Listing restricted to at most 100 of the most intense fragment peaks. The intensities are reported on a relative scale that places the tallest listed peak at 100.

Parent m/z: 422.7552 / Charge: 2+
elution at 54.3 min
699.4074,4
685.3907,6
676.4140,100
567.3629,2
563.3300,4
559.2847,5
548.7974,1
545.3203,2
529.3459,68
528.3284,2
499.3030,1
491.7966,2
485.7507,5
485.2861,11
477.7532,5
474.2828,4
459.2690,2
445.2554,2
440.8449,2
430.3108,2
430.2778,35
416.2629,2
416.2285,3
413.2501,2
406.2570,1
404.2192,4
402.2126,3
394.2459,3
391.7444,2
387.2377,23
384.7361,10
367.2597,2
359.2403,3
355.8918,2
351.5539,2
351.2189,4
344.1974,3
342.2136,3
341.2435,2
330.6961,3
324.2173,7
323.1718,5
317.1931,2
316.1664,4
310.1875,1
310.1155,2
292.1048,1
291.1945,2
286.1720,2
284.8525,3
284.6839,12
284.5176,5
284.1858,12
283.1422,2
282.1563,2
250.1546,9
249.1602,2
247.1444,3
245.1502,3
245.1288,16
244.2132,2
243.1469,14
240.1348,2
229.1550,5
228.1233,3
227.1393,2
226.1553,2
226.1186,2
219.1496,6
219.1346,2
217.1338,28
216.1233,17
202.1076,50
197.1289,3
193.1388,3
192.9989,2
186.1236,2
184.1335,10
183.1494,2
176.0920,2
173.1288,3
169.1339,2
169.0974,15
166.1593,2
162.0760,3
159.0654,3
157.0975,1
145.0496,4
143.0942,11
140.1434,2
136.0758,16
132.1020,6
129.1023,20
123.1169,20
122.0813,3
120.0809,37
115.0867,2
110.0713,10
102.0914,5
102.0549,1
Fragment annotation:
ion	m/z
y1 +L	132.1020
y3 +RA	359.2403
y4 +A	430.2778
y5 +V	529.3459
y6 +F	676.4140
y7++ +P	387.2377
b2 +AP	169.0974
b3 +F	316.1664
y3-NH3	342.2136
y4-NH3	413.2501
internal PFV	344.1974
internal FVAR	474.2828
imm. F	120.0809
ID: APFVARAL, almost certain, 99%
Modifications: none
Mass error: -1.0 ppm
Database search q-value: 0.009
Protein match: Protein phosphatase 1 regulatory subunit 37 (PPP1R37, O75864)
Taxon: Homo sapiens
Order taken from the database: R6-A7

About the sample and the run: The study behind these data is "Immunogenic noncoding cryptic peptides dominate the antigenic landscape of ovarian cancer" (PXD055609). Derived from Homo sapiens. Experimental condition: clinical group: metastatic ovarian cancer; extract: HLA class I immunopeptidome. Which protease was used? None; the peptides were measured undigested. Tandem mass spectra were obtained on Orbitrap Eclipse by means of HCD fragmentation.